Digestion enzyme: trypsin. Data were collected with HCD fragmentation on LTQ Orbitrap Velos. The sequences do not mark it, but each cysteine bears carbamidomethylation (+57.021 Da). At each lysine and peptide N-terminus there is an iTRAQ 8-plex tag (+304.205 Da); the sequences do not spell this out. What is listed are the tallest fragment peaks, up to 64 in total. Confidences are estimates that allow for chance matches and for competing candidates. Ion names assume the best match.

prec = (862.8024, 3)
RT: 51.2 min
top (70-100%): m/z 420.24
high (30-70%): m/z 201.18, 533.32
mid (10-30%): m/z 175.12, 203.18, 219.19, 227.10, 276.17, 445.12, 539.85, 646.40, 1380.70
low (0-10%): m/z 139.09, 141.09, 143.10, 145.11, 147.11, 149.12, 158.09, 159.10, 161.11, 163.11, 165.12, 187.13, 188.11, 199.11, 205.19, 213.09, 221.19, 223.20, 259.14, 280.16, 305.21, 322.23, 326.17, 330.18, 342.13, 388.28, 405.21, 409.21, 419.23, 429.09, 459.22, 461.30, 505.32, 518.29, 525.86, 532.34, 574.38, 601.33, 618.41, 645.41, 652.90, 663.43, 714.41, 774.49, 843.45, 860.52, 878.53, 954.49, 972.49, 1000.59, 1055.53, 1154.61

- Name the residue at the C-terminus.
  The residue is arginine (R).

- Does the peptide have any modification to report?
  Yes, oxidation on M8 and oxidation on M12.

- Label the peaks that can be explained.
    175.12 y_1 +R
  276.17 y_2 +T
  405.21 y_3 +E
  518.29 y_4 +L
  420.24 b_1 +D
  533.32 b_2 +I
  646.40 b_3 +L
  539.85 b_4++ +K
  652.90 b_6++ +PE
  158.09 y_1-NH3
  259.14 y_2-NH3
  601.33 y_5-CH4SO
  714.41 y_6-CH4SO
  843.45 y_7-CH4SO
  972.49 y_8-CH4SO
  505.32 a_2
  618.41 a_3
  199.11 internal-PE-CO
  227.10 internal-PE
  326.17 internal-PEV
  305.21 whole tag

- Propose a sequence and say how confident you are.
    DILKPEVM[Oxidation]EEIM[Oxidation]LETR	99%

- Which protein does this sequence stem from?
  Exosome complex component RRP4 (Exosc2, A6JU28, Rattus norvegicus), residues 270 to 285.